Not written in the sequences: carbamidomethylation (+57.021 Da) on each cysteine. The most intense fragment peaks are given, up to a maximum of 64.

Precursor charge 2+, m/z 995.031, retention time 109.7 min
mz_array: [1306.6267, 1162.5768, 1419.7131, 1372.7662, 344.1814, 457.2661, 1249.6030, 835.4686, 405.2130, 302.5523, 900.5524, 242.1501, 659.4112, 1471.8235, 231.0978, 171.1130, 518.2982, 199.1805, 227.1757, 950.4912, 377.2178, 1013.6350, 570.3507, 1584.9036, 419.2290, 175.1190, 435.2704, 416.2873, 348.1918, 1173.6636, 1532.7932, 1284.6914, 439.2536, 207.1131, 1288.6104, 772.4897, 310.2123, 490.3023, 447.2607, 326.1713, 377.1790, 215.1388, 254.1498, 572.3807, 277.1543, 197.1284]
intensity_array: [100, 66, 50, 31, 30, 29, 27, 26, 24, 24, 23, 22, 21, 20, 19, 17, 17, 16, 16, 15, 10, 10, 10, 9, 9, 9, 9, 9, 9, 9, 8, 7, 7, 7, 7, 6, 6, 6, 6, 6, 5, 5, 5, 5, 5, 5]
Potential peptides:
  LITELLGSPDDASLEFLR	99%
PTMs: none | Formula: C89H145N21O30 | Matched intensity: 62% | Bond coverage: 10 of 17 | Source protein: mitogen-activated protein kinase (KK1_014057, A0A151SV11) | Residues: 277-294 | Measured neutral mass: 1988.047 Da | Stretches of unproven order: T3-E4, P9-D10, A12-E15, F16-L17
Peak annotations:
171.11: int. LG
175.12: y(1)
197.13: int. IT-H2O
199.18: a(2)
215.14: int. IT
227.18: b(2)
231.10: int. TE
310.21: b(3)-H2O
326.17: int. ITE-H2O
344.18: int. ITE
435.27: y(3)
439.25: b(4)-H2O
457.27: b(4)
570.35: b(5)
835.47: y(7)
950.49: y(8)
1162.58: y(10)
1249.60: y(11)
1288.61: y(12)-H2O
1306.63: y(12)
1419.71: y(13)
1532.79: y(14)

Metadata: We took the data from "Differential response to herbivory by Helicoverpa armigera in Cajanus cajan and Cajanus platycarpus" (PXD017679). This one is from Cajanus cajan. Sample details: material: leaf. Proteins were cut into peptides with trypsin. Source instrument: Q Exactive HF.